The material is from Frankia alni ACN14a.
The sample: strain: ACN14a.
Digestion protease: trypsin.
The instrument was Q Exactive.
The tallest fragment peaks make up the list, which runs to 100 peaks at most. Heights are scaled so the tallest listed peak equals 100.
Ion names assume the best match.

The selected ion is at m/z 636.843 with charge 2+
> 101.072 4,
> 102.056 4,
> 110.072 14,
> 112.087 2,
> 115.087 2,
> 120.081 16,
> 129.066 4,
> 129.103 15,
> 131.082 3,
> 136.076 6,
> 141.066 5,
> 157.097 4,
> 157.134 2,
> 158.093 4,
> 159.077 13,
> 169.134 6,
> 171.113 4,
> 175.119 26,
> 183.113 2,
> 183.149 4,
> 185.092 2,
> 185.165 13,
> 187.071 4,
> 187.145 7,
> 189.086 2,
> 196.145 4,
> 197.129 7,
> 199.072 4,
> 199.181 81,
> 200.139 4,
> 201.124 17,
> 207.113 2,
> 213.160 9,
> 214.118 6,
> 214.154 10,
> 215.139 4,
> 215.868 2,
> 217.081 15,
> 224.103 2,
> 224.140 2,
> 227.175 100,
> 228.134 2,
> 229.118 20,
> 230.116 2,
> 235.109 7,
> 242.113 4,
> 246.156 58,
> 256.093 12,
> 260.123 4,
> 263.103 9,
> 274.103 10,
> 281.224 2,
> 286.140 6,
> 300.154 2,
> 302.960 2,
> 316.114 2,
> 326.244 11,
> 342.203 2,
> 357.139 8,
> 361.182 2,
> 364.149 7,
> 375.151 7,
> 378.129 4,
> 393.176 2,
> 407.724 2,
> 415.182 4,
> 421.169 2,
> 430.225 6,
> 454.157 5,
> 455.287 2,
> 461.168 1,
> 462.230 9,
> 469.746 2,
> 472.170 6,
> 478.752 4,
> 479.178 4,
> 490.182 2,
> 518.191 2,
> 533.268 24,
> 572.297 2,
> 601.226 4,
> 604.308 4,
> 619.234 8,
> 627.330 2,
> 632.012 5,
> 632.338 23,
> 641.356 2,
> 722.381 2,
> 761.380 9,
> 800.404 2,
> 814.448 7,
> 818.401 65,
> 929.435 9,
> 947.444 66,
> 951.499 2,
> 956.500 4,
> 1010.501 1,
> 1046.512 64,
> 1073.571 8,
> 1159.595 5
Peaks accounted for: immonium E = 102.056, immonium R-NH3 = 112.087, y1-NH3 = 158.093, int. EG-CO = 159.077, int. VA = 171.113, y1 = 175.119, int. LV-CO = 185.165, int. EG = 187.071, int. TD-CO = 189.086, int. TD-H2O = 199.072, a2 = 199.181, int. VE-CO = 201.124, int. LV = 213.160, int. TD = 217.081, b2 = 227.175, int. VE = 229.118, y2 = 246.156, int. VEG = 286.140, int. EVA = 300.154, int. EGE = 316.114, b3 = 326.244, int. LVE = 342.203, y3 = 361.182, int. VEGE = 415.182, b4 = 455.287, y4 = 462.230, y5 = 533.268, y6 = 632.338, b6 = 641.356, y7 = 761.380, y8 = 818.401, y9-H2O = 929.435, y9 = 947.444, y10 = 1046.512, y11 = 1159.595
Top hit: ILVEGEVATDAR
ID confidence: 0.99
Next best: none found
PTMs: none; Chemical formula: C54H93N15O20; Intensity explained: 69%; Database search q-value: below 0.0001; Protein match: BON domain-containing protein (FRAAL0713, Q0RSS3); Location: 336-347; Species: Frankia alni; Measured neutral mass: 1271.671 Da; Residues whose order the peaks leave open: none